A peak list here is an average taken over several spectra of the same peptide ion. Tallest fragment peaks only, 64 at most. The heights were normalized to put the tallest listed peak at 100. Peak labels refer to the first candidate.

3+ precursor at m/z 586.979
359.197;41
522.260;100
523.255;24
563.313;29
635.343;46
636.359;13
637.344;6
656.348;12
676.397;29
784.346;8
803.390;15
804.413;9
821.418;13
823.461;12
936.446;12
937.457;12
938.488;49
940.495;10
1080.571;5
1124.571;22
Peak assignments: y3 (359.20), y4 (522.26), y4 isotope (523.26), b5 (563.31), y5 (635.34), b6 (676.40), y6 (821.42), b7 (823.46), y7 (936.45), y7 isotope (937.46), b8 (938.49), b9 (1124.57)
Sequence: KTYGLLFDWLYPSR - 99%
Modified residues: none | Matched intensity: 83% | Order not shown by the fragments: K1-L5, P12-R14

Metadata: Sample species: Zea mays. Note that fragmentation was by CID.